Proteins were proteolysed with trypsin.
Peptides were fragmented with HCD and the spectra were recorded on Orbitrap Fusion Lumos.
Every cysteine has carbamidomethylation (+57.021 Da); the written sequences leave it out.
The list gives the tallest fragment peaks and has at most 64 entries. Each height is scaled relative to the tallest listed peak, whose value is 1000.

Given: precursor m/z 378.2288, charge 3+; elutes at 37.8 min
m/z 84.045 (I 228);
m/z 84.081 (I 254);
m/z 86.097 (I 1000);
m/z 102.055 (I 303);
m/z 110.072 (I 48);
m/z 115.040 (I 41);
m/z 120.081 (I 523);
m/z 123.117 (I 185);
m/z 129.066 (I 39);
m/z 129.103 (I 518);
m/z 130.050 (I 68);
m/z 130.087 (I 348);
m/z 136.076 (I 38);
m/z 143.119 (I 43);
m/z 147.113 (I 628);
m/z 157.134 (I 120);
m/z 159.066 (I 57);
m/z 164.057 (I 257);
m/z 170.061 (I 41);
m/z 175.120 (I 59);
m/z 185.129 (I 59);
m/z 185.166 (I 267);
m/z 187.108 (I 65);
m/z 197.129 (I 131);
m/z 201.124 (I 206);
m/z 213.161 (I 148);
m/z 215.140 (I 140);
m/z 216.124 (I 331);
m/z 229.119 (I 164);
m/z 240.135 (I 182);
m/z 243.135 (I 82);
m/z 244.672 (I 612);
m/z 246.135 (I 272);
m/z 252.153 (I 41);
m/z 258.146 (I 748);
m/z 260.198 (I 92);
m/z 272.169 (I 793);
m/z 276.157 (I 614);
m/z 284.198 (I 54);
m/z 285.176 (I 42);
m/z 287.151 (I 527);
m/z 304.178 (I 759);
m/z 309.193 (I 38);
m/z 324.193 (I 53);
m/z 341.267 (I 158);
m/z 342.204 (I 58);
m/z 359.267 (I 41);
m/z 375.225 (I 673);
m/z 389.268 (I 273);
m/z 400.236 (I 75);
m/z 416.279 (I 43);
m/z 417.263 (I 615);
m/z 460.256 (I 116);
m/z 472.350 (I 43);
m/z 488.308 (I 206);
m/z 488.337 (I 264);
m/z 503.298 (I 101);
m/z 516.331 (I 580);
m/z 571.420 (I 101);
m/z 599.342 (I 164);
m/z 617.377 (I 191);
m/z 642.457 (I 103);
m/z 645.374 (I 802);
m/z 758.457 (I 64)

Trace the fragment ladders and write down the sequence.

Precursor: m/z 378.2288; charge: 3+; neutral mass: 1131.665 Da.

y series, C-terminal end first, starting from the mass of water plus a proton (19.018):
y1 147.113: +128.095 = K
y2 276.157: +129.044 = E
y3 375.225: +99.068 = V
y4 488.308: +113.083 = L/I
Gap from the last y ion to MH+: 644.36 = a stretch that the mass alone does not identify

Here is the b series, read from the N-terminus and starting from a proton (1.007):
b2 304.178: +303.171 = a gap (could be F + R, in either order)
b3 417.263: +113.085 = L/I
b4 516.331: +99.068 = V
b5 645.374: +129.043 = E
b6 758.457: +113.083 = L/I
End of the b ladder to MH+ - H2O: 356.20 = a stretch that the mass alone does not identify

Putting the steps together: [gap 303.171]LVELVEK. This is not a full sequence. L is written for L/I.

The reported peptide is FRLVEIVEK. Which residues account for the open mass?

FR weighs 303.170, for the gap of 303.171.
Calculated mass 1131.665 Da; observed 1131.665 Da.

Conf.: secure, 99%
Peaks accounted for: 147.11 y1; 276.16 y2; 375.23 y3; 488.31 y4; 304.18 b2; 417.26 b3; 516.33 b4; 645.37 b5; 758.46 b6; 129.10 y1-H2O; 130.09 y1-NH3; 258.15 y2-H2O; 599.34 y5-H2O; 287.15 b2-NH3; 400.24 b3-NH3; 389.27 a3; 488.34 a4; 617.38 a5; 185.17 int LV-CO; 201.12 int VE-CO; 213.16 int LV; 215.14 int EI-CO; 229.12 int VE; 243.14 int EI; 324.19 int LVE-H2O; 342.20 int LVE; 84.05 Imm-E-H2O; 84.08 Imm-K-NH3; 86.10 Imm-L/I; 102.06 Imm-E; 120.08 Imm-F